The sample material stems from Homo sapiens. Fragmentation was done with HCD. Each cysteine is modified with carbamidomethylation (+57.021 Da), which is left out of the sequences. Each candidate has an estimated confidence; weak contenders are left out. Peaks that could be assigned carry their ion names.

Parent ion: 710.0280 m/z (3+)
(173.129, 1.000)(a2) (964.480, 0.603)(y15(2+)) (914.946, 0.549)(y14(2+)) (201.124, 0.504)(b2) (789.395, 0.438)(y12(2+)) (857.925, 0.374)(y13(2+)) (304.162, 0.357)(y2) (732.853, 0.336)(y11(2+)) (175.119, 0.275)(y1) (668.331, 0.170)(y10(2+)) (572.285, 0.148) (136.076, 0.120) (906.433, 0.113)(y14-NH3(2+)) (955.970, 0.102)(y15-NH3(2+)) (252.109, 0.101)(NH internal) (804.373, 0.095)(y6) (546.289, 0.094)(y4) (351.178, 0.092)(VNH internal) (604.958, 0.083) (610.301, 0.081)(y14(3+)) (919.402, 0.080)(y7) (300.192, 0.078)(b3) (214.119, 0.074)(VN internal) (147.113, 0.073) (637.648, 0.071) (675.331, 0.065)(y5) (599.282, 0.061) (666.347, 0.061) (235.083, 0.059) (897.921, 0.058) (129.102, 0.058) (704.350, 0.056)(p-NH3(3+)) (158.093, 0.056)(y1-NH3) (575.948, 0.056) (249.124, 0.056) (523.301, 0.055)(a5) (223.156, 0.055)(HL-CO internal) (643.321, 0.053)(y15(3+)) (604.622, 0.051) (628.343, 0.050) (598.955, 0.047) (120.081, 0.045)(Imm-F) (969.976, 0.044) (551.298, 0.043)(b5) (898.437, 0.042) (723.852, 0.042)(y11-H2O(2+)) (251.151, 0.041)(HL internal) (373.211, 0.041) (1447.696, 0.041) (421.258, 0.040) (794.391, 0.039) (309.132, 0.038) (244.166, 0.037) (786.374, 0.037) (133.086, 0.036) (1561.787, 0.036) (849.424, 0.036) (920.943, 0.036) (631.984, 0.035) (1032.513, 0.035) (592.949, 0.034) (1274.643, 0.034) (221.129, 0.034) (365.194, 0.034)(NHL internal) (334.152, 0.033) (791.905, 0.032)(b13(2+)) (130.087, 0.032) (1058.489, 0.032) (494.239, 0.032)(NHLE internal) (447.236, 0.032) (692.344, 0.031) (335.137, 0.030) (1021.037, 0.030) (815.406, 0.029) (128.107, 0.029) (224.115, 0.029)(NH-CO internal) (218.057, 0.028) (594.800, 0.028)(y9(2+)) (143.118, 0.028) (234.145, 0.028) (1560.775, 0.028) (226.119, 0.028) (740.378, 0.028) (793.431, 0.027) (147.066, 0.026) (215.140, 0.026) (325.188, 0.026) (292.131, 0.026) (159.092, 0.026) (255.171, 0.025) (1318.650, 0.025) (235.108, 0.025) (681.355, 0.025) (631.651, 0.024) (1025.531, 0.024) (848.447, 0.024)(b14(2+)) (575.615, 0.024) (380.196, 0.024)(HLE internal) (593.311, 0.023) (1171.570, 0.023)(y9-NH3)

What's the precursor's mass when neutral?
Evaluating 3 × (m/z − 1.00728) gives 2127.062 Da.

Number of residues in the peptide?
Its length is 17 residues.

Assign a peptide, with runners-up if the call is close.
SIVNHLEFLRDEELEER
Reliability: 99%
Close rivals: nothing close